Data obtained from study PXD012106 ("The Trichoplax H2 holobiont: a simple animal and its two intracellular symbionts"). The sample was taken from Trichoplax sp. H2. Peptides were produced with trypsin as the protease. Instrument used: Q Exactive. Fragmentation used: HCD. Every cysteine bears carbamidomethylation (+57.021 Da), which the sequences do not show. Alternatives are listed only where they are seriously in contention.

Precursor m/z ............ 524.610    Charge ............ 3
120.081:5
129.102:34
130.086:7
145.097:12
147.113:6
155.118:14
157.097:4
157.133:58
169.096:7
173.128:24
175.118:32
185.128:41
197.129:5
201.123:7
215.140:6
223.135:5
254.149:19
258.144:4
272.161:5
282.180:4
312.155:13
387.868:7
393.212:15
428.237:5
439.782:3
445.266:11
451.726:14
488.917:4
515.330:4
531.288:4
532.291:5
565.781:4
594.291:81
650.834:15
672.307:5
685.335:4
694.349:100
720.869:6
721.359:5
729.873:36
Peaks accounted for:
175.118,y1
445.266,y3
223.135,y3++
451.726,y7++
565.781,y9++
594.291,y10++
650.834,y11++
694.349,y12++
729.873,y13++
185.128,b2
272.161,b3
428.237,y3-NH3
672.307,y5-NH3
720.869,y13-H2O++
721.359,y13-NH3++
254.149,b3-H2O
157.133,a2
129.102,int GV-CO
157.097,int GV
173.128,int SI-CO
201.123,int SI
258.144,int SIG
Sequence: LASIGVENVEDNRR (99%)
Chemical formula: C64H110N22O24
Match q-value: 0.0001
Measured neutral mass: 1570.808 Da